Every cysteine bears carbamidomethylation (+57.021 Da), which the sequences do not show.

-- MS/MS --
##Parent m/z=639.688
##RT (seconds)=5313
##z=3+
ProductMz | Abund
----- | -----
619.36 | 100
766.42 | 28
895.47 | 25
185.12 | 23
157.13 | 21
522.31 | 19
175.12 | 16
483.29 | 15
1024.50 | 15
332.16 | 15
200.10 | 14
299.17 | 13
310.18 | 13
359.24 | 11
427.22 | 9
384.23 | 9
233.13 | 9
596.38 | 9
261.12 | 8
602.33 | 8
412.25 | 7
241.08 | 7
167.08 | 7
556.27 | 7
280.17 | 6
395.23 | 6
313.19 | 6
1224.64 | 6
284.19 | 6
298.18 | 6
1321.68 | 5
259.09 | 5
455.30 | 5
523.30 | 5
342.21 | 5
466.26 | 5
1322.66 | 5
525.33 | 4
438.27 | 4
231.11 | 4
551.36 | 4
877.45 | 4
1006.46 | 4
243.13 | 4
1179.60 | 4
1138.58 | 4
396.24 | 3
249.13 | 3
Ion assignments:
mz,ion
175.12,y(1) +R
359.24,y(3) +AI
522.31,y(4) +Y
619.36,y(5) +P
310.18,y(5) 2+
766.42,y(6) +F
895.47,y(7) +E
1024.50,y(8) +E
1224.64,y(10) +SL
1321.68,y(11) +P
384.23,b(4)
483.29,b(5) +V
596.38,b(6) +L
342.21,y(3)-NH3
602.33,y(5)-NH3
877.45,y(7)-H2O
466.26,b(5)-NH3
157.13,a(2)
455.30,a(5)
200.10,int. AQ
233.13,int. PY-CO
241.08,int. EE-H2O
243.13,int. LE
259.09,int. EE
261.12,int. PY
280.17,int. LPS-H2O
298.18,int. LPS
299.17,int. AQV
313.19,int. LAQ
412.25,int. LAQV
427.22,int. PSLE
438.27,int. QVLP
Potential peptides:
1. ALAQVLPSLEEFPYAIR [99%]
Molecular formula: C90H141N21O25
Calculated mass: 1916.0407 Da
Explained intensity: 80%
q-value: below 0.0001
Precursor neutral mass: 1916.042 Da
Order taken from the database: A1-Q4, S8-L9, A15-I16

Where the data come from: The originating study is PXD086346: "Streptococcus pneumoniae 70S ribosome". In terms of species, the sample is from Streptococcus pneumoniae TIGR4. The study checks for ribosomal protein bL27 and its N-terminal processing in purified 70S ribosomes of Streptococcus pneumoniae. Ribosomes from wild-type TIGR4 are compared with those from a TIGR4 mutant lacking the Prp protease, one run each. Recorded for this sample: strain: TIGR4; material: purified 70S ribosome; genotype: wild type; extract: in-gel trypsin digest, three gel slices. Digestion of the proteins employed trypsin. Instrument used: Q Exactive HF.